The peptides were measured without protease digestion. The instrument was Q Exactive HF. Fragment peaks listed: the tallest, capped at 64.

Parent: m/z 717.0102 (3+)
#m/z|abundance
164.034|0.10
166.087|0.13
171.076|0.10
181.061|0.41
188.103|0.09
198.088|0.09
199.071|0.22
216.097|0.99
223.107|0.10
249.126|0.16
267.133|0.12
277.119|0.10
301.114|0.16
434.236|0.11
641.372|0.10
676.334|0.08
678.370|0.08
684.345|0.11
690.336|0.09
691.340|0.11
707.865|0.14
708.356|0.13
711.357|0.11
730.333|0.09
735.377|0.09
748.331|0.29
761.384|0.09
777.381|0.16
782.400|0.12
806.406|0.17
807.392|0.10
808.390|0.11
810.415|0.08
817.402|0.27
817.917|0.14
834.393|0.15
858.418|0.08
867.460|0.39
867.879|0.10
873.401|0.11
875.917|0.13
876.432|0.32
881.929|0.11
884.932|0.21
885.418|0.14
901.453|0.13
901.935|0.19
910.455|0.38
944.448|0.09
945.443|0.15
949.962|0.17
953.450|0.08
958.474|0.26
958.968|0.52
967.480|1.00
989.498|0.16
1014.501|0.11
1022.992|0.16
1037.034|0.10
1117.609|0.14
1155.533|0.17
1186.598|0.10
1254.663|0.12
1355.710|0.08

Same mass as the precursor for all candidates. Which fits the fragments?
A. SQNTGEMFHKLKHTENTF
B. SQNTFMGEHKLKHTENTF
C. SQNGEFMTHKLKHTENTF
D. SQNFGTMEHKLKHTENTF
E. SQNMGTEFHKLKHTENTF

C, SQNGEFMTHKLKHTENTF.

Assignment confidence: near certain, 99%
Assignments:
- 166.087: y1
- 188.103: a2
- 198.088: b2-H2O
- 199.071: b2-NH3
- 216.097: b2
- 249.126: y2-H2O
- 267.133: y2
- 277.119: int EF
- 301.114: int NGE
- 678.370: y11++
- 735.377: y12-NH3++
- 748.331: y6
- 808.390: y13-H2O++
- 817.402: y13++
- 858.418: y7-H2O
- 875.917: b15-H2O++
- 876.432: y7
- 881.929: y14++
- 884.932: b15++
- 901.453: y15-H2O++
- 901.935: y15-NH3++
- 910.455: y15++
- 958.474: y16-H2O++
- 958.968: y16-NH3++
- 967.480: y16++
- 989.498: y8
- 1022.992: y17-NH3++
- 1117.609: y9
- 1254.663: y10
- 1355.710: y11